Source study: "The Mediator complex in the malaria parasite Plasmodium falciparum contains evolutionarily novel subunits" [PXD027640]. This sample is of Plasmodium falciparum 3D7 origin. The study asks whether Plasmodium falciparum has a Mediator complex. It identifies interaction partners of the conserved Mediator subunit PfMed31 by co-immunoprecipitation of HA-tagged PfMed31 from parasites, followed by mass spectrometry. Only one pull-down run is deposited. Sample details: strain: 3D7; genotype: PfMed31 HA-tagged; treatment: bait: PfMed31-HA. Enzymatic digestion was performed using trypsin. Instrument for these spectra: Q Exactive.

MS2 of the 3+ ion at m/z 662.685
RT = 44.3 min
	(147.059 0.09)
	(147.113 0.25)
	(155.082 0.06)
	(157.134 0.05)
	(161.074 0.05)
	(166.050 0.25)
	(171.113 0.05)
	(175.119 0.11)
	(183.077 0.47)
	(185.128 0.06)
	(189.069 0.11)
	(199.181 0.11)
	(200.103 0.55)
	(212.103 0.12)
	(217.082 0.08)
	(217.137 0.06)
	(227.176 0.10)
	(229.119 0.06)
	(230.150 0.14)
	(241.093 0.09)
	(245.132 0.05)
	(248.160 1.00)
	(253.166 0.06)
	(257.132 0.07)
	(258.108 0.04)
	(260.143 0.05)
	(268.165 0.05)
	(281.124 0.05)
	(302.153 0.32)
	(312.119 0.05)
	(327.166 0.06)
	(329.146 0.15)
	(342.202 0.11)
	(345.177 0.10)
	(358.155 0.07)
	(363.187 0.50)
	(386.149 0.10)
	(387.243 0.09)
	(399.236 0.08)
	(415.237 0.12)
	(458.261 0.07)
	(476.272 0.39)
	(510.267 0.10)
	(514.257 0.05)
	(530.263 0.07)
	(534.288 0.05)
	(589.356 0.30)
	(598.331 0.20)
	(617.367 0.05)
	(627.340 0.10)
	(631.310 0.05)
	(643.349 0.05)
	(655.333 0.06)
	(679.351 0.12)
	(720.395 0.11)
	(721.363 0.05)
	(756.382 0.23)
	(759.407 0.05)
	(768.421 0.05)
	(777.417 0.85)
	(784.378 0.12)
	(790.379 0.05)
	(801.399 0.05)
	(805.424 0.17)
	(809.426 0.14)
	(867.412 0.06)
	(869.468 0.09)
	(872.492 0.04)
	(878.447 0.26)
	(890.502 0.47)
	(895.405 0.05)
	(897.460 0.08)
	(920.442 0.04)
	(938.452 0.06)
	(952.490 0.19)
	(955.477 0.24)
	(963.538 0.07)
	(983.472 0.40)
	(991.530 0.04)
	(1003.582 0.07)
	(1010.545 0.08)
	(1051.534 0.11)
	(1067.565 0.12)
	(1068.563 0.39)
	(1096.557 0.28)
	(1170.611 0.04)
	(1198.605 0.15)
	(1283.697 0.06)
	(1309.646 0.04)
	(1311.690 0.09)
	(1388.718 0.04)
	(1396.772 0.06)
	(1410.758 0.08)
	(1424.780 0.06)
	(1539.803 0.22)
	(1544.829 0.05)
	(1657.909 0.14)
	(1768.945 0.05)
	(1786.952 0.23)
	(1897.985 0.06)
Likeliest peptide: AQELRPNC[Propionamide]LLGMLLDTK
Est. probability: 90%
PTMs: propionamide on C8
Chemical formula: C85H148N24O26S2
Calculated monoisotopic mass: 1985.0438 Da
Bond coverage: 14 of 16
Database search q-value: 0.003
Protein: Pyruvate kinase (PF3D7_0626800, C6KTA4)
Organism: Plasmodium falciparum
Measured neutral mass: 1985.033 Da
Order not fixed by the main ion series: A1-Q2, P6-N7
Peak identities: [(147.113, "y1+"), (161.074, "internal GM-CO"), (171.113, "internal LG"), (183.077, "b2-NH3+"), (189.069, "internal GM"), (199.181, "internal LL-CO"), (200.103, "b2+"), (212.103, "internal PN"), (217.082, "internal DT"), (217.137, "internal ML-CO"), (227.176, "internal LL"), (229.119, "internal LD"), (230.150, "y2-H2O+"), (245.132, "internal ML"), (248.160, "y2+"), (258.108, "internal QE"), (302.153, "internal LGM"), (312.119, "b3-NH3+"), (329.146, "b3+"), (342.202, "internal LLD"), (345.177, "y3-H2O+"), (363.187, "y3+"), (386.149, "internal PNC[Propionamide]"), (399.236, "internal ELR"), (415.237, "internal LLGM"), (458.261, "y4-H2O+"), (476.272, "y4+"), (589.356, "y5+"), (598.331, "b5+"), (720.395, "y6+"), (759.407, "y7-H2O+"), (777.417, "y7+"), (809.426, "b7+"), (872.492, "y8-H2O+"), (890.502, "y8+"), (955.477, "a8+"), (983.472, "b8+"), (1003.582, "y9+"), (1068.563, "a9+"), (1096.557, "b9+"), (1388.718, "y12+"), (1544.829, "y13+"), (1657.909, "y14+"), (1768.945, "y15-H2O+"), (1786.952, "y15+"), (1897.985, "y16-NH3+")]